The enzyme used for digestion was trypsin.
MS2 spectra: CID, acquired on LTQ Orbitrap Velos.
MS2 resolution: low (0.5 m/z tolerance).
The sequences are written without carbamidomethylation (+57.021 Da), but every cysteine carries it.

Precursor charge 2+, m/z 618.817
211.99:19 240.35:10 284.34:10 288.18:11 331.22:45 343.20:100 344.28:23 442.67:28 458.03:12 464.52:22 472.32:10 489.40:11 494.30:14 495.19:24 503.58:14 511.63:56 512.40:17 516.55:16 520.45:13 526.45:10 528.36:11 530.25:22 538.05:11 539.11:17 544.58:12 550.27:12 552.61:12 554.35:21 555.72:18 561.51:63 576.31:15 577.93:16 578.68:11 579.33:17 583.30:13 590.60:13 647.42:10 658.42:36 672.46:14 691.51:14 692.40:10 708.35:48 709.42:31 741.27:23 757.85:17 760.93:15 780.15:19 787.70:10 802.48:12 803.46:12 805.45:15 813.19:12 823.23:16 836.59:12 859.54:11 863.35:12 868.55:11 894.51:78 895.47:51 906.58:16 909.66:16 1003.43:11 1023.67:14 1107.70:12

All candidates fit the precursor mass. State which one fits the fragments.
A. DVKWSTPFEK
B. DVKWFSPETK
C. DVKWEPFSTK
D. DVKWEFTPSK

Answer D: DVKWEFTPSK.

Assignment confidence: almost certain, 99%
Peak identities:
- 331.22: y3
- 343.20: b3
- 511.63: y8++
- 561.51: y9++
- 579.33: y5
- 658.42: b5
- 708.35: y6
- 805.45: b6
- 894.51: y7
- 895.47: y7 13C
- 906.58: b7
- 1003.43: b8